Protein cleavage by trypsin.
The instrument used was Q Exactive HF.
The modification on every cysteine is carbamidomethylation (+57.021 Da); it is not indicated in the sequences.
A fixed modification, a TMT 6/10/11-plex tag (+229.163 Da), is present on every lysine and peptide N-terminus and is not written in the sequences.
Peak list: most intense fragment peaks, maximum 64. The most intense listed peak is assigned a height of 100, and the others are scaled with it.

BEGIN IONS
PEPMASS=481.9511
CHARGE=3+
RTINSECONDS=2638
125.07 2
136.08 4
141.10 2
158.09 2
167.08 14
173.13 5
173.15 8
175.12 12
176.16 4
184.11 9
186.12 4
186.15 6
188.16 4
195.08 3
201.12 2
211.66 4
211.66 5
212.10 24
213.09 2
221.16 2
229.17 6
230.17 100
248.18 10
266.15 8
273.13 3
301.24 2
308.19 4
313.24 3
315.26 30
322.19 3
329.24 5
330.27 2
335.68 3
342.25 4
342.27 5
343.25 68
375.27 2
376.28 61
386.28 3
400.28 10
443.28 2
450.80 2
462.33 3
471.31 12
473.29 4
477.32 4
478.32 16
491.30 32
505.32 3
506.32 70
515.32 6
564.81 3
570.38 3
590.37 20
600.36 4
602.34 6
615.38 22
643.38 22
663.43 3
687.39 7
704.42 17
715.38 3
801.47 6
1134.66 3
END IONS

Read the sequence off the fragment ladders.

The neutral mass is 1442.831 Da for the 3+ precursor at m/z 481.9511.

Beginning at water plus a proton (19.018), read the y ions from the C-terminus:
y1 376.28: +357.26 = K(+229.16)
y2 491.30: +115.02 = D
y3 590.37: +99.07 = V
y4 704.42: +114.05 = N
y5 801.47: +97.05 = P
Step from the last y ion to MH+: 642.37 = an unread stretch

b series, N-terminal residue first, counted from a proton (1.007):
b1 343.25: +342.24 = L/I with the terminal +229.16
b2 506.32: +163.07 = Y
b3 643.38: +137.06 = H

IYHPNVDK is the matched peptide, and its calculated mass is 1442.829 Da. The masses do not tell L from I, so that choice is not read from the ladders.

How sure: 99%
Identified fragments: 230.17 intact tag, 506.32 b2, 343.25 b1, 376.28 y1, 491.30 y2, 315.26 a1, 212.10 int. PN, 643.38 b3, 615.38 a3, 590.37 y3, 704.42 y4, 478.32 a2, 184.11 int. PN-CO, 687.39 y4-NH3, 801.47 y5, 136.08 Y immonium, 473.29 y2-H2O, 322.19 b3 2+